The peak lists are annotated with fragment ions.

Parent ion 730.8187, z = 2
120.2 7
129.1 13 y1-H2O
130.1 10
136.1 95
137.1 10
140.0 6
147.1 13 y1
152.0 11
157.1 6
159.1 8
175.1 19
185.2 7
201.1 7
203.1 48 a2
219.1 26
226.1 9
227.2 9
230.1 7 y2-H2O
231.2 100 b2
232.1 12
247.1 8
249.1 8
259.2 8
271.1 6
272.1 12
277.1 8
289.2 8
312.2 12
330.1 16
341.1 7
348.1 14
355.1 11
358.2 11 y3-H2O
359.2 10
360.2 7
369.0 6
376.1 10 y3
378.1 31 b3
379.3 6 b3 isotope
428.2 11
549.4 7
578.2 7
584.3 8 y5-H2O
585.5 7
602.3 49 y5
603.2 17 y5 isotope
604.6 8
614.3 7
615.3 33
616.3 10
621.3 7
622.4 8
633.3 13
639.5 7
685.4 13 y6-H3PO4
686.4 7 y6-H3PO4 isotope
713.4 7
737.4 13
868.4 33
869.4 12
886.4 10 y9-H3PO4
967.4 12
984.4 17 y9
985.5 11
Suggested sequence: TEFVGGST[Phospho]PEQTK (prob. 85%); or TEFVGGS[Phospho]TPEQTK (prob. 15%)
The fragments leave the site open.
Modified residues: phosphorylation on T8 | Molecular formula: C59H94N15O26P | Mass error: -0.2 ppm | Bonds covered: 6 of 12 | Neutral mass: 1459.623 Da | Order not shown by the fragments: T1-E2, G5-T8, P9-E10, Q11-T12

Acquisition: The sample under study is from Mus musculus. Source instrument: Orbitrap Fusion Lumos. Fragment tolerance: 0.5 m/z.